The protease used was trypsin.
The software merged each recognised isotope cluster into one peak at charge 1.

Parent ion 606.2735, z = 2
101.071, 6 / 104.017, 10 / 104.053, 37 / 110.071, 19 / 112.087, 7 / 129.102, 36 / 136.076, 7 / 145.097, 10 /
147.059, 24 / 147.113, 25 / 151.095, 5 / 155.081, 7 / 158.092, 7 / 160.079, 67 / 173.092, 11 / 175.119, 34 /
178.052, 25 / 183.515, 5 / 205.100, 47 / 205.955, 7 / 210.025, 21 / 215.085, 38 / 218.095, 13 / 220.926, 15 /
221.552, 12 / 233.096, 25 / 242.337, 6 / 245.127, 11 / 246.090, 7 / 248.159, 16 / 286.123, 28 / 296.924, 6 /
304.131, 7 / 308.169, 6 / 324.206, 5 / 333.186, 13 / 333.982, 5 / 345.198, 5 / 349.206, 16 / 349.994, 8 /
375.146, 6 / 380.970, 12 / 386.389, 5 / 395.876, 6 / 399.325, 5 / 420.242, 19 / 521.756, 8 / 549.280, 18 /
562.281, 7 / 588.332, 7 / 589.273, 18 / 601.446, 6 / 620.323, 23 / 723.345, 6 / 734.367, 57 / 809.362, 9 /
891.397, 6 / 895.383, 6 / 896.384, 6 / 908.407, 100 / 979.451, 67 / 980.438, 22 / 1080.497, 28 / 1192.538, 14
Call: MTAC(+71.04)NAEATTK - 90%
Molecular formula: C47H82N14O19S2
Monoisotopic mass: 1210.5322 Da
Mass error: +0.2 ppm
Intensity explained: 57%
Cleavages seen: 10 of 10
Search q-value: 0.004
Residues whose order the peaks leave open: none
Peak labels: Imm-M (104.053); y1-H2O (129.102); int. TA-CO (145.097); y1 (147.113); int. TA-H2O (155.081); int. TA (173.092); a2 (205.100); b2-H2O (215.085); int. AC(+71.04)-CO (218.095); b2 (233.096); int. AC(+71.04) (246.090); y2 (248.159); b3-H2O (286.123); b3 (304.131); y3 (349.206); y4 (420.242); y5 (549.280); y6 (620.323); y7 (734.367); y8-NH3 (891.397); y8 (908.407); y9 (979.451); y10 (1080.497)